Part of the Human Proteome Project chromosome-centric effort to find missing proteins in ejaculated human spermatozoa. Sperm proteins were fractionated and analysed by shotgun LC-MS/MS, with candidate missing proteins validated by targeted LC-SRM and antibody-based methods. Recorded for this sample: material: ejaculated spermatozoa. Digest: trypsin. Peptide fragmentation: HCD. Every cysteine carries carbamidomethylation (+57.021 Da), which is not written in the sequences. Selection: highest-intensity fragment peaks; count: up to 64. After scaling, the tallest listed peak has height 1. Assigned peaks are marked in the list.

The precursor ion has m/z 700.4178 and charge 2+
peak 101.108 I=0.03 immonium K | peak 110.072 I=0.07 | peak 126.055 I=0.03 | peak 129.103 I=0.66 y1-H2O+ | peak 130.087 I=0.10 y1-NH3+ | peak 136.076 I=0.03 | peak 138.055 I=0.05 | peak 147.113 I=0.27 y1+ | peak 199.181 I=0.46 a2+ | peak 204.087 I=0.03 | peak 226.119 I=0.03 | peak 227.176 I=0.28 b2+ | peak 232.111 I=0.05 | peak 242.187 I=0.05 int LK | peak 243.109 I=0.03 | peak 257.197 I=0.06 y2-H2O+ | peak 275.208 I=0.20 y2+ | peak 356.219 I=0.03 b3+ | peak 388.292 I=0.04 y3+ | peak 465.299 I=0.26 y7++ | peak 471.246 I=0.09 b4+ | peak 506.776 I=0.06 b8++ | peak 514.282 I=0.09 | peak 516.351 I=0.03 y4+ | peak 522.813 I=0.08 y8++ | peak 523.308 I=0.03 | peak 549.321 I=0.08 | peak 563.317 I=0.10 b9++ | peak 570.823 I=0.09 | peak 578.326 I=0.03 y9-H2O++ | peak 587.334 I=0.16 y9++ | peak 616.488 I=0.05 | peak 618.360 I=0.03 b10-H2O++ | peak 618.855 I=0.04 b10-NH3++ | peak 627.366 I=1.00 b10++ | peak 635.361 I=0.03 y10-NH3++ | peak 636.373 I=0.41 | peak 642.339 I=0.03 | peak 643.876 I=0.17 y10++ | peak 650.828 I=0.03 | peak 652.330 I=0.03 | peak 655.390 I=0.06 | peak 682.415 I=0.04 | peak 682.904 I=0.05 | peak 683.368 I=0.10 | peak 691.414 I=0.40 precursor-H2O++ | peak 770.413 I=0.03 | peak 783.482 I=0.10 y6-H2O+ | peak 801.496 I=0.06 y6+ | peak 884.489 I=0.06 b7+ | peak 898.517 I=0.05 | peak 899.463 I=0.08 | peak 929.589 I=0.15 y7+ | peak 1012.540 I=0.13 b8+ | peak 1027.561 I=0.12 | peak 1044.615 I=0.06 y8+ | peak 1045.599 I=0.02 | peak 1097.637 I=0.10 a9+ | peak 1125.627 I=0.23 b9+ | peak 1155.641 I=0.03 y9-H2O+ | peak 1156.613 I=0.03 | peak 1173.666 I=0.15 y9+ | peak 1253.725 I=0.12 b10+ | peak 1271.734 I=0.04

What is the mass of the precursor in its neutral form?
In daltons, 1398.821, from (m/z − 1.00728) × 2.

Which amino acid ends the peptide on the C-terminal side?
K (lysine).

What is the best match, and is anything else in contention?
LLEDKREQLKK [99%]

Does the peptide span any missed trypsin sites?
It contains 3, located after K5, R6 and K10.

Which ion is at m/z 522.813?
mz=522.813; ion=y8++; description=the last 8 residues (DKREQLKK), charge 2+

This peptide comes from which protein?
Polyamine-modulated factor 1-binding protein 1 (PMFBP1, Q8TBY8), residues 615 to 625.